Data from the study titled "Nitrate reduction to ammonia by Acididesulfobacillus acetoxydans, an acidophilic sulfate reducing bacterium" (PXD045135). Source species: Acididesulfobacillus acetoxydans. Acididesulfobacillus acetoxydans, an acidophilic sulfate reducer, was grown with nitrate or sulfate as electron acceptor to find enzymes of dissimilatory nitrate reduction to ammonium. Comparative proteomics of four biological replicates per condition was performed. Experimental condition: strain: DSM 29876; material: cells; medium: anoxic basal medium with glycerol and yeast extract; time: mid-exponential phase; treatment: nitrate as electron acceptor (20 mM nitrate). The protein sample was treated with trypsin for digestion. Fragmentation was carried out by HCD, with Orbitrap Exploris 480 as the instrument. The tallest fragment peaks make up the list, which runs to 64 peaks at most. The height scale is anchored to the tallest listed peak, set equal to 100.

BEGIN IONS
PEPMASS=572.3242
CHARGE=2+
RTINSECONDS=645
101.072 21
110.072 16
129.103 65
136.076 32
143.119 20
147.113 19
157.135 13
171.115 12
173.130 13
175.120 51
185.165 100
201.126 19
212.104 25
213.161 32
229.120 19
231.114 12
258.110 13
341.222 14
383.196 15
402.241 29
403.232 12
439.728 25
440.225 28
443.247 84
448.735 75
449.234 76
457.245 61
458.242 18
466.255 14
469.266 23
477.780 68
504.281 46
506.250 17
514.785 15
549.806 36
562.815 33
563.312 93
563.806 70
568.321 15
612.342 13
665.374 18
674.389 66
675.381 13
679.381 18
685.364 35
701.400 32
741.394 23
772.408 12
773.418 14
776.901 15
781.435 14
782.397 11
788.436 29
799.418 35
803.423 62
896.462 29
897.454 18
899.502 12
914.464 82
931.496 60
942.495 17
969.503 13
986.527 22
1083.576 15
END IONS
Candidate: VIQEGITNAAK, probability 99%
Error: +3.8 ppm | Matched intensity: 41% | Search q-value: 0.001 | Protein: histidine kinase (DEACI_0566, A0A8S0Y315) | Observed mass: 1142.634 Da | Order taken from the database: V1-I2, G5-I6, N8-A10
Peak assignments:
* 101.072 = imm(Q)
* 129.103 = y1-H2O
* 147.113 = y1
* 185.165 = a2
* 201.126 = y2-NH3
* 213.161 = b2
* 341.222 = b3
* 403.232 = y4
* 457.245 = y9-H2O^2
* 466.255 = y9^2
* 504.281 = y5
* 563.312 = parent-H2O^2
* 563.806 = parent-NH3^2
* 674.389 = y7
* 803.423 = y8
* 914.464 = y9-NH3
* 931.496 = y9